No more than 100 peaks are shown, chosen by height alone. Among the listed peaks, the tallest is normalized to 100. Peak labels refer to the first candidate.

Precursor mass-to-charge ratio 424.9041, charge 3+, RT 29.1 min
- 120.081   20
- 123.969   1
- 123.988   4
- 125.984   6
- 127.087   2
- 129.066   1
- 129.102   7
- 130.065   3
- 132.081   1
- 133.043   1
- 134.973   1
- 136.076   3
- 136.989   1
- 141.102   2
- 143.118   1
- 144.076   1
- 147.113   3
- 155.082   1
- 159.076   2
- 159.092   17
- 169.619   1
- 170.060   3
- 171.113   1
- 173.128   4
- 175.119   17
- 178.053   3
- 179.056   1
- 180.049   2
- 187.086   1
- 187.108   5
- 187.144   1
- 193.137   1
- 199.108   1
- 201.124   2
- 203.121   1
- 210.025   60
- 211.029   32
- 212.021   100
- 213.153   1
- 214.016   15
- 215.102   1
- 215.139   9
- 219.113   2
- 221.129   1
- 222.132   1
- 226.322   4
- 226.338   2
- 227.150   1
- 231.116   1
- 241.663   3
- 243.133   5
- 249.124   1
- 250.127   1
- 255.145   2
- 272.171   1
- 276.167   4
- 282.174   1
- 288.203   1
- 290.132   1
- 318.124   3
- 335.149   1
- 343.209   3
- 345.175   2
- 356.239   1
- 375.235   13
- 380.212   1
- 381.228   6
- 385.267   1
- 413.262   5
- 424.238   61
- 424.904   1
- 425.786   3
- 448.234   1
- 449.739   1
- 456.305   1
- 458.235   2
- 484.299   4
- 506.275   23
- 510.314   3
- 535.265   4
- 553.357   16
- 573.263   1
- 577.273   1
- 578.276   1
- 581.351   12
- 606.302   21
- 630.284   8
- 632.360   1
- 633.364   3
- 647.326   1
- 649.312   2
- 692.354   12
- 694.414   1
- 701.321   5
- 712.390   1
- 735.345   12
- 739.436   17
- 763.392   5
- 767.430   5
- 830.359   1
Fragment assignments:
175.119	y1 +R
276.167	y2 +T
375.235	y3 +V
506.275	y4 +M
692.354	y5 +W
763.392	y6 +A
356.239	b3 +RKA
413.262	b4 +G
510.314	b5 +P
581.351	b6 +A
767.430	b7 +W
449.739	b8²⁺ +M
169.619	b3-H2O²⁺
282.174	b6-H2O²⁺
385.267	a4
553.357	a6
739.436	a7
424.904	precursor³⁺
159.092	immonium W
Best hit: RKAGPAWMVTR
Assignment confidence: 0.99
Modified residues: none
Mass error: -1.3 ppm
Matched intensity: 24%
Observed mass: 1271.690 Da
Order not fixed by the main ion series: R1-A3
Probable second peptide in the scan: IEASLC(+57.02)R (2+, m/z 424.72): b2 243.133, y2 335.149, y3 448.234, y4 535.265, y5 606.302, y6 735.345

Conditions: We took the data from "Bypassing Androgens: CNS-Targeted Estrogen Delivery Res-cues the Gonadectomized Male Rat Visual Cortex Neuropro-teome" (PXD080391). The sample was obtained from Rattus norvegicus. Sample details: strain: Brown Norway; material: visual cortex. Digestion of the proteins employed trypsin. Acquired on Orbitrap Exploris 480.